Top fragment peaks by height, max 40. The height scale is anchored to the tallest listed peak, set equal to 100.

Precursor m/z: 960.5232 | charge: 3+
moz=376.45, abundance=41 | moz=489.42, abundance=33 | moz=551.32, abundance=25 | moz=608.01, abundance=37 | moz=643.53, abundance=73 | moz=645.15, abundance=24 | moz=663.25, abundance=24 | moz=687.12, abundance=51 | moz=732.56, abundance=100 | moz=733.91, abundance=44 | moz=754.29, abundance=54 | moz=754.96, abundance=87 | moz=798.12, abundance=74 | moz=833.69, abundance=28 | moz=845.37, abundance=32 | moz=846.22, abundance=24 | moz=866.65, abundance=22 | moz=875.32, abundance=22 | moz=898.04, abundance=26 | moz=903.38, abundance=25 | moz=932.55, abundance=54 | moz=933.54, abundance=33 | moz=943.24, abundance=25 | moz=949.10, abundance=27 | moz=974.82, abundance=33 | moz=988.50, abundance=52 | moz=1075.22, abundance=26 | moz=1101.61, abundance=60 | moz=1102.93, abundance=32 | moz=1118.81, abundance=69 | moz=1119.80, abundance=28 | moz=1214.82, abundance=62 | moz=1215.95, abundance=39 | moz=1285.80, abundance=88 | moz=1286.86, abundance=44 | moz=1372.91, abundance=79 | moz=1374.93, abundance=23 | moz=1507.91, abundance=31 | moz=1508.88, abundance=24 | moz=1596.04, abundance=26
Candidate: (tmt)-LAEC(cam)DGILIASPEYN(deam)ASISGVLK(tmt), 95%
PTMs: a TMT 6/10/11-plex tag on the N-terminus, carbamidomethylation on C4, deamidation on N15 and a TMT 6/10/11-plex tag on K23; Calculated monoisotopic mass: 2878.5404 Da; Error: +2.6 ppm; Share of listed intensity explained: 66%; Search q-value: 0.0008; Source protein: NADPH-dependent oxidoreductase (PAPYR_896, A0ABQ8UXJ1)
Fragment assignments:
ion	m/z
y_5	732.56
b_10	1285.80
b_11	1372.91
y_13++	798.12
y_9	1118.81
b_9	1214.82
b_8	1101.61
y_12++	754.29
y_7	932.55
b_7	988.50
b_11++	687.12
b_10 isotope	1286.86
y_1	376.45
b_9 isotope	1215.95
y_7 isotope	933.54
b_16++	974.82
y_2	489.42
y_6	845.37
y_12	1507.91
y_14++	833.69
y_9 isotope	1119.80
y_12 isotope	1508.88
b_6	875.32

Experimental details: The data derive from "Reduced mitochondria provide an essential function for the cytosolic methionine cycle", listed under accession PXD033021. The sample was taken from Paratrimastix pyriformis. Conditions of this sample: material: cells; tmt channels: differential centrifugation subcellular fractions (LOPIT). Cleavage enzyme: trypsin. The instrument was Orbitrap Fusion, and the fragmentation method was CID. Fragment tolerance: 0.5 m/z.